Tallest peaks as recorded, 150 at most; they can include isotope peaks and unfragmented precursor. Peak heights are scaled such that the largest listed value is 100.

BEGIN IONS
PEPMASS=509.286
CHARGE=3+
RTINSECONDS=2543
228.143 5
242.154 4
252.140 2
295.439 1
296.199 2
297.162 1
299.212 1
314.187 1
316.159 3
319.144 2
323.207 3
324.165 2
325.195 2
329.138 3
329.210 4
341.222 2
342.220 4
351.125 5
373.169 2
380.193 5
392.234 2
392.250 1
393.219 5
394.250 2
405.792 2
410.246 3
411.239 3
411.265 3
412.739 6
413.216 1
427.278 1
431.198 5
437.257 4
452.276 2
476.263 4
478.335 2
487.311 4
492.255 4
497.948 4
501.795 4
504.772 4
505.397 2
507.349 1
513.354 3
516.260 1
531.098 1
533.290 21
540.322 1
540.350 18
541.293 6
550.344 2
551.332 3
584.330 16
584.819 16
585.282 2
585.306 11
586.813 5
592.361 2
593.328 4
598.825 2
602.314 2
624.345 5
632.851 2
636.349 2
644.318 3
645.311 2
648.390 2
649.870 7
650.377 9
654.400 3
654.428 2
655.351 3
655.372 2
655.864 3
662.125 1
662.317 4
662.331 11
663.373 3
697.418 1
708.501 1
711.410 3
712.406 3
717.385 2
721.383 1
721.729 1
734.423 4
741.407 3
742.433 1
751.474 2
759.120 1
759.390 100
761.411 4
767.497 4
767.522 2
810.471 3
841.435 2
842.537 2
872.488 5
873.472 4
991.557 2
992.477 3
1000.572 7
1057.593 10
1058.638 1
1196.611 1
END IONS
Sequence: NLLQGKIPEGFGPR
Probability correct: 99%
Mods: none
Calculated mass: 1524.8413 Da
Matched intensity: 52%
Backbone bonds with an ion: 9 of 13
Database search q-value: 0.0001
Neutral mass: 1524.836 Da
Fragment annotation: 242.154 = internal LQ; 299.212 = internal GKI; 314.187 = internal QGK; 323.207 = b3-H2O; 341.222 = b3; 380.193 = y7^2; 431.198 = internal PEGF; 476.263 = y4; 516.260 = y5-NH3; 533.290 = y5; 584.330 = y11-H2O^2; 584.819 = y11-NH3^2; 593.328 = y11^2; 644.318 = y6-H2O; 645.311 = y6-NH3; 649.870 = y12^2; 650.377 = y12^2 iso1; 654.400 = b6; 662.331 = y6; 697.418 = y13-H2O^2; 759.390 = y7; 767.497 = b7; 872.488 = y8; 1000.572 = y9; 1057.593 = y10

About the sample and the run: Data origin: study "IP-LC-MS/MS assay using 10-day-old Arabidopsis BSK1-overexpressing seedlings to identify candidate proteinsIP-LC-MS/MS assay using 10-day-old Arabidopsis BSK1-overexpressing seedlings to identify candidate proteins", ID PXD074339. Biological source: Arabidopsis thaliana. Sample conditions: material: seedlings; time: 10 days; extract: anti-GFP immunoprecipitation. Enzyme: trypsin. Acquisition details: instrument timsTOF Pro, fragmentation CID.